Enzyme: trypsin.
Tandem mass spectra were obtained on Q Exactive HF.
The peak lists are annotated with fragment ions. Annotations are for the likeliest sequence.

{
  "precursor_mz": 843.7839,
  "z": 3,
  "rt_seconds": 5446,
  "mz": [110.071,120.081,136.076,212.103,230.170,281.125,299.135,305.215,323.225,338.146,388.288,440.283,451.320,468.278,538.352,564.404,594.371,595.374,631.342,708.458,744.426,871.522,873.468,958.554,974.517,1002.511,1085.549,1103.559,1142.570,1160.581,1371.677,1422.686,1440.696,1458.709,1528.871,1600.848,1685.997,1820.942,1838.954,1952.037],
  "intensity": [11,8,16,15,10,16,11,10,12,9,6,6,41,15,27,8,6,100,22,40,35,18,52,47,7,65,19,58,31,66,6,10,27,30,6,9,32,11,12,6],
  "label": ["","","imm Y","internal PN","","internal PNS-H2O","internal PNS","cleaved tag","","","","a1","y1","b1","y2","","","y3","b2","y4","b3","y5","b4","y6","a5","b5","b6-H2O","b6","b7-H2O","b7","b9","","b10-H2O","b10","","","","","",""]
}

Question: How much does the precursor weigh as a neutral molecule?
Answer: Multiplying (m/z − 1.00728) by 3 gives a neutral mass of 2528.330 Da.

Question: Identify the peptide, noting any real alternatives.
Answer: (+304.21)-YYLEETGPNSISYLGSK(+304.21)
Confidence: 0.99

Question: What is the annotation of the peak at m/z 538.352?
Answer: For m/z 538.352, the assignment is y2: the last 2 residues (SK), charge 1+.

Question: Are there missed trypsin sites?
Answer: None present.

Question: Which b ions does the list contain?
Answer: b1, b2, b3, b4, b5, b6, b7, b9 and b10.